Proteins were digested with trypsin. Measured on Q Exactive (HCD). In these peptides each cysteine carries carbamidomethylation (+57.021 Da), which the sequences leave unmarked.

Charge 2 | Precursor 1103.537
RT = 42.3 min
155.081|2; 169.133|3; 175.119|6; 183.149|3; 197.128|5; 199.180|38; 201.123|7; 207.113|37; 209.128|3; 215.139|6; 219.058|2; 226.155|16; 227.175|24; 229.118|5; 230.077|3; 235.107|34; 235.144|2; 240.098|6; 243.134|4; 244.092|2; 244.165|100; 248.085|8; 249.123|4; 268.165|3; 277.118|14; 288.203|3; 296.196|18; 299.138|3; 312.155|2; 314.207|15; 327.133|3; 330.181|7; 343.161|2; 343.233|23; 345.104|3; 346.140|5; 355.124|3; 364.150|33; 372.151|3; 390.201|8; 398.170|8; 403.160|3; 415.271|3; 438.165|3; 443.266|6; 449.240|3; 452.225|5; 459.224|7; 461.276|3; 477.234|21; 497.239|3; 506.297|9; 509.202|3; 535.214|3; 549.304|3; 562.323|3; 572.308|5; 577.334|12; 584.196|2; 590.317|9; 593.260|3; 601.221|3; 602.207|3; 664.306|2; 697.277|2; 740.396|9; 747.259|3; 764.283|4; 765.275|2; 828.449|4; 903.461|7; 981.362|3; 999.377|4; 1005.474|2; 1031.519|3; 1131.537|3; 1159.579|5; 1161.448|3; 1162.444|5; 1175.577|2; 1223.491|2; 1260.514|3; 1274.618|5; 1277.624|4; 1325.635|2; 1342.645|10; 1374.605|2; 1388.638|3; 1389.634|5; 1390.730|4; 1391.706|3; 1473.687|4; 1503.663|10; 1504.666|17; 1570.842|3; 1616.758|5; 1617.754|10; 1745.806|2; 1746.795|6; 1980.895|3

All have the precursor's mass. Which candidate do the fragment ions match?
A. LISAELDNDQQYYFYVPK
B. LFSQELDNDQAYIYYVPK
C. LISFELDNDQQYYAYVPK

C
The b and y ions that match come to 5 for A, 3 for B and 16 for C.

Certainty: high, 99%
What each peak is: y2 244.165, y3 343.233, y4 506.297, y5 577.334, y6 740.396, y7 903.461, y8 1031.519, y9 1159.579, y11 1388.638, y12 1503.663, y13 1616.758, y14 1745.806, b2 227.175, b3 314.207, b4 461.276, b5 590.317, y2-H2O 226.155, b3-H2O 296.196, b4-H2O 443.266, b5-H2O 572.308, a2 199.180, a5 562.323, int. VP-CO 169.133, int. VP 197.128, int. IS 201.123, int. SF-CO 207.113, int. EL-CO 215.139, int. LD 229.118, int. DN 230.077, int. SF 235.107, int. EL 243.134, int. DQ 244.092, int. FE-CO 249.123, int. FE 277.118, int. YY-CO 299.138, int. YY 327.133, int. LDN 343.161, int. DND 345.104, int. SFE-H2O 346.140, int. SFE 364.150, int. DQQ 372.151, int. FEL 390.201, int. YYA 398.170, int. ISFE 477.234, int. YAYV 497.239, int. DQQY 535.214, y12 isotope 1504.666, y13 isotope 1617.754